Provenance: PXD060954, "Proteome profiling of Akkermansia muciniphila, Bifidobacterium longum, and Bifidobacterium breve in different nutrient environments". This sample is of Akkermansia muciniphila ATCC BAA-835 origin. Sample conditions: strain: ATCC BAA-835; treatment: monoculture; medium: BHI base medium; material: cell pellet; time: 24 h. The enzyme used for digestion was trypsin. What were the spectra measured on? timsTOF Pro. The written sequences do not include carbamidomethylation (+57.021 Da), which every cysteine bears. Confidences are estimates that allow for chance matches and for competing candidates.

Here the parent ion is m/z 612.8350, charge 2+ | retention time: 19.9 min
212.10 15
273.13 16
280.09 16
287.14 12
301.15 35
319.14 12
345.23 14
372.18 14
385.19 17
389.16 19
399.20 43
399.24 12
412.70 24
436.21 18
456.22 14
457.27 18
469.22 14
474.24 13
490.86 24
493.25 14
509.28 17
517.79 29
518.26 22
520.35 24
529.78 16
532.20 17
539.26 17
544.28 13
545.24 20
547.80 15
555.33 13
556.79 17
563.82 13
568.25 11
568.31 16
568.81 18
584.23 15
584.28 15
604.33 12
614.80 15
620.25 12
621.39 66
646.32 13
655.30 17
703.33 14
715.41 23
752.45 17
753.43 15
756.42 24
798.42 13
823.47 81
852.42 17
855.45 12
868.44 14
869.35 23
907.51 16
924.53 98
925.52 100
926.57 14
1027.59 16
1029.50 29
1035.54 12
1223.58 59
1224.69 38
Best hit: ATQTAMTIIFK - firm
Modifications: none | Mass error: -2.4 ppm | Explained intensity: 37% | Cleavages seen: 5 of 10 | Protein: Isoleucine--tRNA ligase (ileS, B2UM84) | Position in protein: 745-755 | Species: Akkermansia muciniphila
Assigned peaks: y(4) = 520.35, y(5) = 621.39, y(6) = 752.45, y(7) = 823.47, y(8) = 924.53, b(3) = 301.15, y(8)-NH3 = 907.51, y(9)-NH3 = 1035.54, y(9)-H2O 2+ = 517.79, y(10)-H2O 2+ = 568.31, y(10)-NH3 2+ = 568.81, b(5)-NH3 = 456.22, prec-NH3 2+ = 604.33, y(8) isotope = 925.52